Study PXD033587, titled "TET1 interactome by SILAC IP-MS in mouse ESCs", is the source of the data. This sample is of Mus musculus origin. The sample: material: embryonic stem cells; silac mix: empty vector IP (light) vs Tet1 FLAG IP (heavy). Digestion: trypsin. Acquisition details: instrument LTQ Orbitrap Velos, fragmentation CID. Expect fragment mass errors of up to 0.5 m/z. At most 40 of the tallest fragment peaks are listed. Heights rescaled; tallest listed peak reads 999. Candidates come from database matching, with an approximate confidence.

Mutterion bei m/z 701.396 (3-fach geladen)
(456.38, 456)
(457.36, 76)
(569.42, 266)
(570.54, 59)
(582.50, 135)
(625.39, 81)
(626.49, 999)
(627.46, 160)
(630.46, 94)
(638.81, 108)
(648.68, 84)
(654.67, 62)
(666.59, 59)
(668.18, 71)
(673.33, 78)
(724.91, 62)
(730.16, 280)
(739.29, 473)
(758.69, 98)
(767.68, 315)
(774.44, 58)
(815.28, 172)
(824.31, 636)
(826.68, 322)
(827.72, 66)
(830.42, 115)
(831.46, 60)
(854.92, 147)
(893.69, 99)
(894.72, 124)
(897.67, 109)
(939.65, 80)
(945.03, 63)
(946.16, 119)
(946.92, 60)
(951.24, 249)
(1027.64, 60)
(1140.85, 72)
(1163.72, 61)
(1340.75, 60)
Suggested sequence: K[+8.0142]LPSDVTEGEVISLGLPFGK[+8.0142]
ID confidence: probable, 90%
Monoisotopic mass: 2101.1642 Da | Intensity explained: 72% | Backbone bonds with an ion: 6 of 19 | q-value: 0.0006 | From protein: Polypyrimidine tract-binding protein 1 (Ptbp1, P17225) | Position in protein: 64-83 | Protein's organism: Mus musculus | Precursor neutral mass: 2101.166 Da | Stretches of unproven order: K1-V11, S13-L14, P17-F18, G19-K20
Marked peaks:
456.38  y4
457.36  y4 13C
569.42  y5
570.54  y5 13C
582.50  b11 2+
626.49  y6
627.46  y6 13C
638.81  b12 2+
730.16  b14-H2O 2+
739.29  b14 2+
758.69  b15-H2O 2+
767.68  b15 2+
815.28  b16-H2O 2+
824.31  b16 2+
826.68  y8
827.72  y8 13C
939.65  y9
946.16  b18 2+
1163.72  b11